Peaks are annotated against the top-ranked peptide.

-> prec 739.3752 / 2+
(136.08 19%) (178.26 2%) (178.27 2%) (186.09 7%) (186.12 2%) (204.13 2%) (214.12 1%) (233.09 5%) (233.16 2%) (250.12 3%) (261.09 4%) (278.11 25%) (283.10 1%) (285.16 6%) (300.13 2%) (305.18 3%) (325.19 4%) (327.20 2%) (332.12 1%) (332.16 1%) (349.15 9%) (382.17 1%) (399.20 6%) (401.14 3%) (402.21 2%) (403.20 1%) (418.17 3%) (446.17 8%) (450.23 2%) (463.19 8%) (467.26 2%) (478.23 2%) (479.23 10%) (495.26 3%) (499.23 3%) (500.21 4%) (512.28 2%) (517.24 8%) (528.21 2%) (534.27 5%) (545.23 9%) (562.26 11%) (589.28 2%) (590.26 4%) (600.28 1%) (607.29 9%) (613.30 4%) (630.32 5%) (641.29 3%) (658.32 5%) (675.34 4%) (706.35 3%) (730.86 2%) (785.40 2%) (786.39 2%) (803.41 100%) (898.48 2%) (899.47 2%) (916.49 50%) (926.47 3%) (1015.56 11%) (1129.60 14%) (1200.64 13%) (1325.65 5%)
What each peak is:
136.08: Y immonium
186.09: int(NA)
186.12: y2-H2O
204.13: y2
214.12: int(NV)
250.12: a2
261.09: b2-NH3
278.11: b2
285.16: int(ANV)
300.13: int(NAN)
305.18: y3
325.19: int(PVQ)
327.20: int(NVL)
332.12: b3-NH3
349.15: b3
399.20: int(NANV)
402.21: y7^2+
446.17: b4-NH3
450.23: y8-NH3^2+
463.19: b4
479.23: y4
499.23: int(PVQC(pam))
534.27: a5
545.23: b5-NH3
562.26: b5
589.28: y5-H2O
590.26: y5-NH3
600.28: int(PVQC(pam)T)
607.29: y5
658.32: b6-NH3
675.34: b6
706.35: y6
730.86: p-NH3^2+
785.40: y7-H2O
786.39: y7-NH3
803.41: y7
898.48: y8-H2O
916.49: y8
1015.56: y9
1129.60: y10
1200.64: y11
Candidate: YNANVLPVQC(pam)TGK [very likely]
Modified residues: propionamide on C10 | Formula: C64H104N18O20S | Calculated mass: 1476.7395 Da | Precursor error: -2.5 ppm | Matched intensity: 85% | Backbone bonds with an ion: 10 of 12 | Observed mass: 1476.736 Da | Order not fixed by the main ion series: Y1-N2, G12-K13

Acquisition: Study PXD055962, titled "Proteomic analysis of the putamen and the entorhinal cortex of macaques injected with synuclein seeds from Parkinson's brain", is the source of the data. Protease: trypsin. Instrument used: Orbitrap Fusion Lumos. Fragmentation used: HCD.